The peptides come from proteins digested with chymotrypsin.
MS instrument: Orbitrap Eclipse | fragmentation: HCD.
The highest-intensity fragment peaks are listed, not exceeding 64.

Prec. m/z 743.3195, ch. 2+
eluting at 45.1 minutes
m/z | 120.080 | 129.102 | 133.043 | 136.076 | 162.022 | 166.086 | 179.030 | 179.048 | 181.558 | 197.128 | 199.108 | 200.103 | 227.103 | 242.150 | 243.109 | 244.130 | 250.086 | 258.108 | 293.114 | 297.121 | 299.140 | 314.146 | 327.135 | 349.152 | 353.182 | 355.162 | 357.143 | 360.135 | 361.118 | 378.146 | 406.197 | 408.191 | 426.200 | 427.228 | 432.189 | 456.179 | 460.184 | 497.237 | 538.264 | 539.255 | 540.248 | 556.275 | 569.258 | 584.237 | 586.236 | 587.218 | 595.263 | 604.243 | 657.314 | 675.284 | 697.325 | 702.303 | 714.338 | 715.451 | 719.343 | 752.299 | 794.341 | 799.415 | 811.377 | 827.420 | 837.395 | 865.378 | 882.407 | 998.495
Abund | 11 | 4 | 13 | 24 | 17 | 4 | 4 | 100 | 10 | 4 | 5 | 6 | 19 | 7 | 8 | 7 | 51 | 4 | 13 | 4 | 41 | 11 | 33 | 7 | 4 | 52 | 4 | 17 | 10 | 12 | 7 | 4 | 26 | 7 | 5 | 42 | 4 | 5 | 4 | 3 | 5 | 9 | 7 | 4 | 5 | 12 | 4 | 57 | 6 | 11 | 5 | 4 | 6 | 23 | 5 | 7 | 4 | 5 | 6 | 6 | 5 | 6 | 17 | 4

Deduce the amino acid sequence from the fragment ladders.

Precursor at m/z 743.3195 and 2+, hence neutral mass 1484.624 Da.

In the y series, reading runs from the C-terminus and begins at water plus a proton (19.018):
y1 179.048: +160.030 = C(+57.02)
y2 250.086: +71.038 = A
y3 378.146: +128.060 = Q
y5 604.243: +226.097 = a gap (could be E + P, in either order)
y6 675.284: +71.041 = A
Interval from the last y ion to the full peptide (MH+): 810.35 = an unassigned stretch

With a proton (1.007) as the starting point, the b ladder from the N-terminus reads:
b2 327.135: +326.128 = a gap consistent with Y + Y
b3 456.179: +129.044 = E
b4 569.258: +113.079 = L/I
b5 697.325: +128.067 = Q
b6 811.377: +114.052 = N
b7 882.407: +71.030 = A

From these steps alone: [326.128 Da]ELQNA[226.097 Da]QAC(cam). I and L are not distinguished.

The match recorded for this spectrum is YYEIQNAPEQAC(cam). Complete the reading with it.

326.128 = YY (calculated 326.127)
226.097 = PE (calculated 226.095)
Its calculated mass is 1484.624 Da, and the precursor gives 1484.624.

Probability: 99%
Assigned peaks: y1+ at 179.048 | y5+ at 604.243 | int PEQ at 355.162 | y2+ at 250.086 | b3+ at 456.179 | a2+ at 299.140 | b2+ at 327.135 | int APEQ at 426.200 | immonium Y at 136.076 | int PE at 227.103 | b7+ at 882.407 | y3-H2O+ at 360.135 | immonium C(cam) at 133.043 | int YE at 293.114 | y3+ at 378.146 | y5-NH3+ at 587.218 | int QNA at 314.146 | y6+ at 675.284 | y3-NH3+ at 361.118 | int QN at 243.109 | int IQ at 242.150 | b4+ at 569.258 | int YEI at 406.197 | int QA at 200.103 | b6+ at 811.377 | b7-NH3+ at 865.378 | y5-H2O+ at 586.236 | b5+ at 697.325 | int PE-CO at 199.108 | b6-NH3+ at 794.341 | int EQ at 258.108